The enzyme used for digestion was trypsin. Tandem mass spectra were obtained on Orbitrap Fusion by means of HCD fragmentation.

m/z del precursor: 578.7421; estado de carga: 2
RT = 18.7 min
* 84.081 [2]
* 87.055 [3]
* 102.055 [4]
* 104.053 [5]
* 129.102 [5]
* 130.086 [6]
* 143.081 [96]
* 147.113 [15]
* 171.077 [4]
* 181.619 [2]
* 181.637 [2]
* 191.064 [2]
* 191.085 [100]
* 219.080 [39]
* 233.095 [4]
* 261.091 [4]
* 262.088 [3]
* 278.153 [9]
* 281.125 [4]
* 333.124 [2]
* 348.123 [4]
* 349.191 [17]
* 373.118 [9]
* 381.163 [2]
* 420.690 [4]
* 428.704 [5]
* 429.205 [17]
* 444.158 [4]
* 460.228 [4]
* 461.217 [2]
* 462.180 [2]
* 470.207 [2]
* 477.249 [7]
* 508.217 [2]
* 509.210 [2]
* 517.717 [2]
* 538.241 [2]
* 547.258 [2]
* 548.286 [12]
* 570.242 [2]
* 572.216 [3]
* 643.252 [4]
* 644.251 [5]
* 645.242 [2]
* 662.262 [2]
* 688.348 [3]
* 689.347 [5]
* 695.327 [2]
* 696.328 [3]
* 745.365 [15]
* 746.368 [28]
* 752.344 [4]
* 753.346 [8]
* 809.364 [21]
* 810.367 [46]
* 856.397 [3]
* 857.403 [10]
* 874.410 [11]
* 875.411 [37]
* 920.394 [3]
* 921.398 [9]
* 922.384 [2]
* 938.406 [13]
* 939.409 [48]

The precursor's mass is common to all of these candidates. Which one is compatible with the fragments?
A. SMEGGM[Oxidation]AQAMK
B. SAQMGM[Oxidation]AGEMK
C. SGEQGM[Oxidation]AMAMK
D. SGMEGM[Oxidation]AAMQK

(A)
Totals of matched b and y ions: 11 for A, 2 for B, 3 for C and 5 for D.

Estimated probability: 99%
Explained peaks:
84.081,immonium K-NH3
102.055,immonium E
104.053,immonium M
129.102,y1-H2O
130.086,y1-NH3
147.113,y1
191.085,a2
219.080,b2
262.088,internal GGM[Oxidation]
278.153,y2
333.124,internal GGM[Oxidation]A
348.123,b3
349.191,y3
444.158,b5-H2O
477.249,y4
548.286,y5
688.348,y7-CH4SO
695.327,y6
745.365,y8-CH4SO
752.344,y7
809.364,y8
874.410,y9-CH4SO
920.394,y9-H2O
938.406,y9